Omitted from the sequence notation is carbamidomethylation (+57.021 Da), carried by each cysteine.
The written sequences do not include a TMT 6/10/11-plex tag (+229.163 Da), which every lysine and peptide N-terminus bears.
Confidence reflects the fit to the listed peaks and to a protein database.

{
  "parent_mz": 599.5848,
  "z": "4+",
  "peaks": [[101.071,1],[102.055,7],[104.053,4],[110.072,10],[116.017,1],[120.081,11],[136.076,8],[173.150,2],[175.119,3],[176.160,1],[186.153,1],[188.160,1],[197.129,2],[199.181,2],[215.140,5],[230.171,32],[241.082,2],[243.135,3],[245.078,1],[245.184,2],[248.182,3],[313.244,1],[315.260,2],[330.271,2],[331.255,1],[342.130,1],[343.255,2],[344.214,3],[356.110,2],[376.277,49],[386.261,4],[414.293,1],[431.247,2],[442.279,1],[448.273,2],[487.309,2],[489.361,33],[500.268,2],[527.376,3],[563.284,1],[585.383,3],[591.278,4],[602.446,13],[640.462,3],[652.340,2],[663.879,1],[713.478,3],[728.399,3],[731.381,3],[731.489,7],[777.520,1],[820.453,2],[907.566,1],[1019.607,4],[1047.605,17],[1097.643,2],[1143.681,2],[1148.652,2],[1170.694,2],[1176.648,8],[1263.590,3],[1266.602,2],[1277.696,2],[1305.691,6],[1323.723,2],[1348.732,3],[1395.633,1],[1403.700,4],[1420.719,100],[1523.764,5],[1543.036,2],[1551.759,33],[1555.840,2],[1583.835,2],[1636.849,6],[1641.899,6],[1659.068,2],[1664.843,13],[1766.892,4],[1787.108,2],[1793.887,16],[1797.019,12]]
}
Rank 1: NSCVKEEDMLELLK (0.99)
Formula: C95[13C]12H182N21[15N]3O32S2
Precursor error: -0.3 ppm
Bond coverage: 12 of 13
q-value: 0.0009
Protein match: General transcription factor IIE subunit 1 (GTF2E1, P29083)
Protein's organism: Homo sapiens
Measured neutral mass: 2394.310 Da
Order not fixed by the main ion series: V4-K5
Assigned peaks:
102.055 → imm E
104.053 → imm M
215.140 → internal-LE-CO
230.171 → intact tag
243.135 → internal-LE
245.078 → internal-ED
245.184 → y2++
344.214 → b1
376.277 → y1
431.247 → b2
487.309 → internal-KE
489.361 → y2
563.284 → a3
591.278 → b3
602.446 → y3
713.478 → y4-H2O
731.381 → internal-KEED
731.489 → y4
1019.607 → a5
1047.605 → b5
1148.652 → a6
1176.648 → b6
1277.696 → a7
1305.691 → b7
1348.732 → y9
1403.700 → b8-NH3
1420.719 → b8
1523.764 → a9
1551.759 → b9
1636.849 → a10
1664.843 → b10
1793.887 → b11

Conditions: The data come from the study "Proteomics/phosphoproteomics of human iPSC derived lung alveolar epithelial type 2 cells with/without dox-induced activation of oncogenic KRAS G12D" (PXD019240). Origin (species): Homo sapiens. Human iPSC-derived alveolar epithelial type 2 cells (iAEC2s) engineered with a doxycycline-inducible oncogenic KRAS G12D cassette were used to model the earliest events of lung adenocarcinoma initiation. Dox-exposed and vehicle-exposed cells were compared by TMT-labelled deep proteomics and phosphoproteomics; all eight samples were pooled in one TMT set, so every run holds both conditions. Recorded for this sample: strain: iPSC line with NKX2-1 GFP and SFTPC tdTomato reporters; material: iPSC-derived alveolar epithelial type 2 cells; genotype: doxycycline-inducible KRAS G12D in AAVS1; extract: whole proteome; tmt mix: doxycycline vs vehicle. Protein digestion was performed with trypsin. The mass spectrometer used for acquisition was Q Exactive HF-X. Note that fragments of known charge are reported as if singly charged.